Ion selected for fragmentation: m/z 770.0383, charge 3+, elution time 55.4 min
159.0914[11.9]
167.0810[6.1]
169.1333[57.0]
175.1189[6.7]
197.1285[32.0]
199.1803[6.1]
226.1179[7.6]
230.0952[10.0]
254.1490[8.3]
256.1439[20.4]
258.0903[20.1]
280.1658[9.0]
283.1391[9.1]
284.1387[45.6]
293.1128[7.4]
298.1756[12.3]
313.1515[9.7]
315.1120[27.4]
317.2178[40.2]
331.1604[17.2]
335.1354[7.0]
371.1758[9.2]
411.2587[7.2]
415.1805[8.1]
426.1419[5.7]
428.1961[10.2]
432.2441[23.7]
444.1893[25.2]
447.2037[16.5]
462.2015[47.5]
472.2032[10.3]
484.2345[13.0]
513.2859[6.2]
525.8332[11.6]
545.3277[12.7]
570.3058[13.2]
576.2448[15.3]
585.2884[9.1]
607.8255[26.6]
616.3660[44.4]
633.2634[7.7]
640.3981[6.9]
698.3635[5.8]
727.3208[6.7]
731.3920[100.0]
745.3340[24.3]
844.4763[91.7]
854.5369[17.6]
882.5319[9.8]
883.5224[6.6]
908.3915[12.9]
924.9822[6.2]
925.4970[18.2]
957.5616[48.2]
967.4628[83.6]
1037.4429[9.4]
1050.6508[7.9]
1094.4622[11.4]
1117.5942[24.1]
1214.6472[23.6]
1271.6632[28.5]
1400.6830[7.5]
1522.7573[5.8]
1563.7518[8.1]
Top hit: SDKMPWYEGPC(cam)LIDAIDGLK, probability 99%
Modified residues: carbamidomethylation on C11
Chemical formula: C103H158N24O32S2
Calculated monoisotopic mass: 2307.0915 Da
Error: +0.7 ppm
Share of listed intensity explained: 67%
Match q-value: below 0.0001
Protein match: Elongation factor 1-alpha (QR46_4633, A0A132NMZ1)
Location: 206-225
Taxon: Giardia duodenalis
Observed mass: 2307.093 Da
Stretches of unproven order: S1-K3, P5-W6, G18-K20
What each peak is:
  159.0914 immonium W
  230.0952 int PC(cam)-CO
  256.1439 int PW-CO
  258.0903 int PC(cam)
  284.1387 int PW
  293.1128 int YE
  313.1515 b3-H2O
  315.1120 int GPC(cam)
  317.2178 y3
  331.1604 b3
  371.1758 int PC(cam)L
  415.1805 int MPW
  428.1961 int GPC(cam)L
  432.2441 y4
  444.1893 b4-H2O
  447.2037 int PWY
  462.2015 b4
  545.3277 y5
  576.2448 int PWYE
  607.8255 y11^2
  616.3660 y6
  633.2634 int PWYEG
  727.3208 b6-H2O
  731.3920 y7
  745.3340 b6
  844.4763 y8
  908.3915 b7
  957.5616 y9
  1037.4429 b8
  1094.4622 b9
  1117.5942 y10
  1214.6472 y11
  1271.6632 y12

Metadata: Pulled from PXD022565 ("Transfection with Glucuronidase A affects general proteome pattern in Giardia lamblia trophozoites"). The biological source of the sample is Giardia duodenalis assemblage B. The sample was digested using trypsin. MS instrument: Q Exactive HF | fragmentation: HCD.